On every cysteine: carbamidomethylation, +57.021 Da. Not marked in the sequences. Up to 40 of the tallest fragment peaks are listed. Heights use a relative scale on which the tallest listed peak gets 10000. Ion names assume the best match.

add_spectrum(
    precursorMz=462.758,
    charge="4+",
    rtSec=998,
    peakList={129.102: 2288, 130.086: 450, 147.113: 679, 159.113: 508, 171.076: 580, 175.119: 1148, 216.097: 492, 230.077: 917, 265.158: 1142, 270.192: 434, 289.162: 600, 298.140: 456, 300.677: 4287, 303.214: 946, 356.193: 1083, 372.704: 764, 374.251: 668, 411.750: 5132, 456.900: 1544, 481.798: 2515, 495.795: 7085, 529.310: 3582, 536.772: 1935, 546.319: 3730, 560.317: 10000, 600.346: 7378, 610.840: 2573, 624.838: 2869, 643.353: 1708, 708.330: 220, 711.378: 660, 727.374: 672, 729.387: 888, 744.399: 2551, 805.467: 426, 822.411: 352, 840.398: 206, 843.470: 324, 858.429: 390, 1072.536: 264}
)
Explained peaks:
- 147.113: y1
- 374.251: y3
- 600.346: y5
- 300.677: y5^2+
- 729.387: y6
- 858.429: y7
- 411.750: b7^2+
- 495.795: b9^2+
- 560.317: b10^2+
- 624.838: b11^2+
- 129.102: y1-H2O
- 130.086: y1-NH3
- 711.378: y6-H2O
- 356.193: y6-H2O^2+
- 805.467: b7-NH3
- 298.140: PAE internal
Candidates: {"ERVARPLPAEEPERAK": "90%"}
Modified residues: none | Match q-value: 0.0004 | Protein match: DNA (cytosine-5)-methyltransferase 1 (DNMT1, P26358) | Position in protein: 211-226 | Neutral mass: 1847.003 Da | Order taken from the database: E1-L7, P8-A9, P12-E13, R14-A15

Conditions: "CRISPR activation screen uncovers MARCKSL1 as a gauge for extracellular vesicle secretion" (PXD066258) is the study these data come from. Species sampled: Homo sapiens. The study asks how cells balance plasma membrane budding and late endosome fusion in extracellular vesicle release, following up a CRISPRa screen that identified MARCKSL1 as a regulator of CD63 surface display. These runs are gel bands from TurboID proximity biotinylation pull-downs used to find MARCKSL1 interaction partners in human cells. Digestion enzyme: trypsin. Fragmented using HCD.